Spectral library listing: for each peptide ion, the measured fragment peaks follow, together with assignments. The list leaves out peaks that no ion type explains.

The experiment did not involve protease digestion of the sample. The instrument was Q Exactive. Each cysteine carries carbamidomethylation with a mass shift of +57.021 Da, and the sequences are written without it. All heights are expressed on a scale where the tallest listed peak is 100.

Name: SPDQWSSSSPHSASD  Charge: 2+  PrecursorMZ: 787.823
157.097(37%) = a2
185.092(39%) = b2
207.124(7%) = int PH-CO
213.087(30%) = int PD
221.077(7%) = y2
235.119(36%) = int PH
244.093(20%) = int DQ
282.109(26%) = b3-H2O
300.119(60%) = b3
322.150(7%) = int SPH
341.146(36%) = int PDQ
400.184(10%) = a4
410.168(9%) = b4-H2O
428.178(61%) = b4
516.205(20%) = y5
595.246(22%) = y6-H2O
613.258(100%) = y6
642.272(8%) = b12++
700.289(22%) = y7
770.309(8%) = b7-H2O
856.346(9%) = y9-H2O
874.351(37%) = y9
961.387(97%) = y10
1147.469(65%) = y11
1258.501(21%) = y12-NH3
1390.558(10%) = y13
Confidence: near certain

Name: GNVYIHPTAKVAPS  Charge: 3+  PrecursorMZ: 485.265
155.045(38%) = b2-NH3
172.072(76%) = b2
203.103(100%) = y2
270.145(9%) = int PTA
274.141(14%) = y3
385.724(13%) = y8++
398.240(33%) = int PTAK
414.214(48%) = int YIH
445.248(19%) = y9-H2O++
454.253(25%) = y9++
497.309(35%) = int PTAKV
513.283(9%) = int VYIH
568.346(96%) = int PTAKVA
592.328(11%) = y11++
770.441(76%) = y8
907.503(8%) = y9
Confidence: near certain